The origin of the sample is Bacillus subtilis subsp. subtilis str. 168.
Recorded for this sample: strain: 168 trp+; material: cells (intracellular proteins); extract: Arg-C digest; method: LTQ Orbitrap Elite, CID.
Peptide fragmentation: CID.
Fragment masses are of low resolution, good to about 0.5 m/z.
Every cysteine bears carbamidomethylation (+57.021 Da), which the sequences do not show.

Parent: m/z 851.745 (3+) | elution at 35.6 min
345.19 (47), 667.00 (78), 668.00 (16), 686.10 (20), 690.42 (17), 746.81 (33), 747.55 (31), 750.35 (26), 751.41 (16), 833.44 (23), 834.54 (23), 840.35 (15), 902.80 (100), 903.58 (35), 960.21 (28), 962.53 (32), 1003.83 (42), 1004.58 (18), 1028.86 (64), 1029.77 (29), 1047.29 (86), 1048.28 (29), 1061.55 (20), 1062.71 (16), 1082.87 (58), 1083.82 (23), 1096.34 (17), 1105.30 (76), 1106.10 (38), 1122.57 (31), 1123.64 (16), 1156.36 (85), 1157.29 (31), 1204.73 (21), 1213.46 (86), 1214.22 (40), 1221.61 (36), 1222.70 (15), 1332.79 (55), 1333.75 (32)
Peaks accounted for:
y3	345.19
y6	690.42
y9	962.53
y10	1122.57
y12	1332.79
y12²⁺	667.00
y13²⁺	746.81
y16²⁺	902.80
y17²⁺	960.21
y18²⁺	1003.83
y19²⁺	1047.29
y20²⁺	1082.87
y21²⁺	1156.36
y22²⁺	1213.46
b7	750.35
b10	1061.55
b11	1221.61
b20²⁺	1105.30
b8-H2O	833.44
b20-H2O²⁺ or b20-NH3²⁺	1096.34
b7 M+1	751.41
b10 M+1	1062.71
y10 M+1	1123.64
b11 M+1	1222.70
y12 M+1	1333.75
Peptide candidates: {"KNFASSDTPLCPLCGSKMVDGIR": "99%"}
Elemental formula: C107H177N31O35S3 | Bond coverage: 13 of 22 | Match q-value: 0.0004 | Protein match: Uncharacterized protein YdjO (ydjO, O34759) | Location: 33-55 | Neutral mass: 2552.213 Da | Residues the ladder does not order: T8-L10, P12-L13, G15-K17, M18-D20, G21-R23